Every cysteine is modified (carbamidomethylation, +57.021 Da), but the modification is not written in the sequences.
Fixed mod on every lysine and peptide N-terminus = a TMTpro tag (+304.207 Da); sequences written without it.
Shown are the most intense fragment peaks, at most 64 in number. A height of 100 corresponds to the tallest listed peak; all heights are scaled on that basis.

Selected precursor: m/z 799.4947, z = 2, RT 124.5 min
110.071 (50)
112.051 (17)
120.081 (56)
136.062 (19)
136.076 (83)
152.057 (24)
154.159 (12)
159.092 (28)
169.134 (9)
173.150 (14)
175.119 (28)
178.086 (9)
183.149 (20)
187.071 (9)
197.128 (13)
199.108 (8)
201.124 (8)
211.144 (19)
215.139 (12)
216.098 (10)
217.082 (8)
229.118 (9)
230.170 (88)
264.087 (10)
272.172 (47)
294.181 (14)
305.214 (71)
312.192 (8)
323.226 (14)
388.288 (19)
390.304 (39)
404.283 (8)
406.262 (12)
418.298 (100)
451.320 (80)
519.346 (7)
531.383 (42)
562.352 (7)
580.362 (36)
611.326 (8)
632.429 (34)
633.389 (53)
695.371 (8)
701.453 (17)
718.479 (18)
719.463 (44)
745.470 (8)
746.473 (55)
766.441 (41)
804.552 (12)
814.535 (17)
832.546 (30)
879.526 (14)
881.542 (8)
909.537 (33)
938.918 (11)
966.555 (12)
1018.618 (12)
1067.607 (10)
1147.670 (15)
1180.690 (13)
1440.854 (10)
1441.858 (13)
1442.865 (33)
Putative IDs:
1) LLTSLWEK (0.99)
PTMs: only the fixed ones | Precursor error: +0.8 ppm | Intensity explained: 42% | Protein: Focadhesin (FOCAD, Q5VW36) | Location: 546-553 | Protein's organism: Homo sapiens | Observed mass: 1596.975 Da | Order not shown by the fragments: none
Fragment annotation:
* 159.092 = immonium W
* 305.214 = intact tag
* 390.304 = a1
* 418.298 = b1
* 451.320 = y1
* 531.383 = b2
* 562.352 = y2-H2O
* 580.362 = y2
* 632.429 = b3
* 701.453 = b4-H2O
* 719.463 = b4
* 766.441 = y3
* 804.552 = a5
* 814.535 = b5-H2O
* 832.546 = b5
* 879.526 = y4
* 966.555 = y5
* 1018.618 = b6
* 1067.607 = y6
* 1147.670 = b7
* 1180.690 = y7

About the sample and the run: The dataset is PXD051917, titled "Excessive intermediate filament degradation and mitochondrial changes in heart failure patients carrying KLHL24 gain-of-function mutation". Sample species: Homo sapiens. The digestion used trypsin. Instrument = Orbitrap Exploris 480; fragmentation = HCD.